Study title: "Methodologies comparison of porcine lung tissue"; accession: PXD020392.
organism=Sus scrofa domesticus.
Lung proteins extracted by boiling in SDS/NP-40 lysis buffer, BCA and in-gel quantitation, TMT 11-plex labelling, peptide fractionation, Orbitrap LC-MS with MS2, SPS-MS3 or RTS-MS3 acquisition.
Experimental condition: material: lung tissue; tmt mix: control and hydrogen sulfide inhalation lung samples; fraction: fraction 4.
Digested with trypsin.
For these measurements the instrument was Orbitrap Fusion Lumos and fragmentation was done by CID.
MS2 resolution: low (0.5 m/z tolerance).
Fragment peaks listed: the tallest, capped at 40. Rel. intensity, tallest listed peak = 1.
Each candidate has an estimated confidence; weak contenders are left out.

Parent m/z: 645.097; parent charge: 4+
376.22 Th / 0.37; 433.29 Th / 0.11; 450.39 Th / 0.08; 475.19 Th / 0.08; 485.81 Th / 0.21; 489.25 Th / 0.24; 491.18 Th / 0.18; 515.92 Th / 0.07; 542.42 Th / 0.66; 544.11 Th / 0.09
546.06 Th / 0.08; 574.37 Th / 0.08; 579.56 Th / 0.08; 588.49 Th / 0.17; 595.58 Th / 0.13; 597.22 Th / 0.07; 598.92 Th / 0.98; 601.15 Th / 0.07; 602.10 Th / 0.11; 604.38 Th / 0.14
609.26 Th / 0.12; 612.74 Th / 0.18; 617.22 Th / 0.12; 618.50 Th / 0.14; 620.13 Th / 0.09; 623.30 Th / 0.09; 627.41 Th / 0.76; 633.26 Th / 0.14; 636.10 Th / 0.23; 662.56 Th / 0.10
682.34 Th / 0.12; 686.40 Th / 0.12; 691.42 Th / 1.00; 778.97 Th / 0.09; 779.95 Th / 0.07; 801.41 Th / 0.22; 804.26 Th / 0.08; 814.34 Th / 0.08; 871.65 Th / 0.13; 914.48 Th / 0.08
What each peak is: y10^2+ (691.42) | b9^2+ (598.92) | b10^2+ (627.41) | b8^2+ (542.42) | y1 (376.22) | y2 (491.18) | b10-18^2+ (618.50) | b14^2+ (871.65) | y12^2+ (804.26) | b6^2+ (450.39) | y8^2+ (597.22)
Possible identities: {"(+229.16)-SLQDIIAILGMDELSEEDK(+229.16)": 0.90}
Molecular formula: C106[13C]8H191N23[15N]2O39S; Share of listed intensity explained: 56%; Residues the ladder does not order: S1-I6, D12-L14, S15-E17